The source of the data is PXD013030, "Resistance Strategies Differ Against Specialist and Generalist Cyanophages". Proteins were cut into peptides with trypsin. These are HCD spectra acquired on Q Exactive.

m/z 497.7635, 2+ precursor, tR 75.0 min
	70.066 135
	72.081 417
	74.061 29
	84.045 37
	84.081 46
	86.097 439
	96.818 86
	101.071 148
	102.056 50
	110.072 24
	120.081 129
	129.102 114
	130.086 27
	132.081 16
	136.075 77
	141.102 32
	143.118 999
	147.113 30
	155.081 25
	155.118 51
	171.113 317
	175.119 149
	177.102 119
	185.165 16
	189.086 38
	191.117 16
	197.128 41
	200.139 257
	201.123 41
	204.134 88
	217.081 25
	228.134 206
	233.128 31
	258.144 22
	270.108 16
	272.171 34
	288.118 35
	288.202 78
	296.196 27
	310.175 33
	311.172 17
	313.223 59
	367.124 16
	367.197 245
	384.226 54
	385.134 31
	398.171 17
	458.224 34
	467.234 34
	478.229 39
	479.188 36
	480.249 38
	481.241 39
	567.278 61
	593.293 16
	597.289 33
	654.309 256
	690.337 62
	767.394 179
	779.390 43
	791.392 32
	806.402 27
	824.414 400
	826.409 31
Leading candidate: AVGLSAE[Carbamidomethyl]YK
Certainty: about even
Peaks accounted for: 72.08 [immonium V]; 84.08 [immonium K-NH3]; 86.10 [immonium L/I]; 129.10 [y(1)-H2O]; 130.09 [y(1)-NH3]; 136.08 [immonium Y]; 143.12 [a(2)]; 147.11 [y(1)]; 171.11 [b(2)]; 200.14 [a(3)]; 201.12 [internal-LS]; 228.13 [b(3)]; 258.14 [internal-GLS]; 310.18 [y(2)]; 458.22 [internal-LSAE[Carbamidomethyl]]; 478.23 [y(3)-H2O]; 567.28 [y(4)]; 654.31 [y(5)]; 767.39 [y(6)]; 806.40 [y(7)-H2O]; 824.41 [y(7)]